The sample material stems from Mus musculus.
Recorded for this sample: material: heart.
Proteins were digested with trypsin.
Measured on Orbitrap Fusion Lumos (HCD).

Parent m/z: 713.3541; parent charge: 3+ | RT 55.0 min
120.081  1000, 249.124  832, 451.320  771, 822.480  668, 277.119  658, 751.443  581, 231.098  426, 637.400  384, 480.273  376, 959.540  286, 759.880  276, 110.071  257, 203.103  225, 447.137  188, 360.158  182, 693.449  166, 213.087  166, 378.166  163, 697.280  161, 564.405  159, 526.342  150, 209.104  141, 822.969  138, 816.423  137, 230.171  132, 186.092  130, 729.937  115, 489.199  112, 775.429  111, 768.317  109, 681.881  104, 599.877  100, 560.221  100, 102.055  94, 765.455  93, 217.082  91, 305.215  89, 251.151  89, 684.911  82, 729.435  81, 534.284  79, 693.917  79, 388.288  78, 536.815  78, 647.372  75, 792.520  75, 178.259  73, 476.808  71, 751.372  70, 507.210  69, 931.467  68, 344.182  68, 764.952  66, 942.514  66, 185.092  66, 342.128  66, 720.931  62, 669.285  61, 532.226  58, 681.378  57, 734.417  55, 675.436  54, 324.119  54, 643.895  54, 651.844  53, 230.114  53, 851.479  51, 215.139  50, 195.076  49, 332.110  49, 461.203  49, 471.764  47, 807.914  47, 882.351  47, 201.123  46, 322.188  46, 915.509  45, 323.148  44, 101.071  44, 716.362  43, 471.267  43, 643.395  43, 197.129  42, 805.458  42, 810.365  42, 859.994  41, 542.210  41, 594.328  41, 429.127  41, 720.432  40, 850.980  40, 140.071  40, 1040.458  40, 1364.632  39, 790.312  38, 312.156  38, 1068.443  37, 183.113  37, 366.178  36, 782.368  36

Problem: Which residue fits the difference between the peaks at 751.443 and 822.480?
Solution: The gap amounts to 71.037; the matching residue is alanine (A) at residue mass 71.037.

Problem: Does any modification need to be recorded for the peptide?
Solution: Yes, the peptide has a TMTpro tag on K15.

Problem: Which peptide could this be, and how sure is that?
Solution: FETEISEDDIHANWK(tmtpro)
Confidence in the match: almost certain

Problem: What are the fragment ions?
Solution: imm E at 102.055; imm H at 110.071; imm F at 120.081; int. IS-H2O at 183.113; int. IS at 201.123; int. ET-CO at 203.103; int. HA at 209.104; int. ET-H2O at 213.087; int. SE at 217.082; int. ET at 231.098; a2 at 249.124; int. IH at 251.151; b2 at 277.119; whole tag at 305.215; int. IHA at 322.188; int. HAN at 323.148; int. SED at 332.110; int. TEI at 344.182; b3-H2O at 360.158; int. DIH at 366.178; b3 at 378.166; int. SEDD at 447.137; y1 at 451.320; y5-NH3(2+) at 471.764; y5(2+) at 480.273; b4-H2O at 489.199; b4 at 507.210; y6(2+) at 536.815; y7(2+) at 594.328; y2 at 637.400; y8(2+) at 651.844; y9(2+) at 716.362; y3-NH3 at 734.417; y10-NH3(2+) at 751.372; y3 at 751.443; y10(2+) at 759.880; y4-NH3 at 805.458; y11-NH3(2+) at 807.914; y11(2+) at 816.423; y4 at 822.480; y13(2+) at 931.467; y5-NH3 at 942.514; y5 at 959.540

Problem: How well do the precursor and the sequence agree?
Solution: The calculated value is m/z 713.3502, and the resulting error is +5.4 ppm.

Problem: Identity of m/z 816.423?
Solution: m/z 816.423 is due to y11(2+), that is, the last 11 residues (ISEDDIHANWK), charge 2+.

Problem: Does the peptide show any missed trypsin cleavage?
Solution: No, none.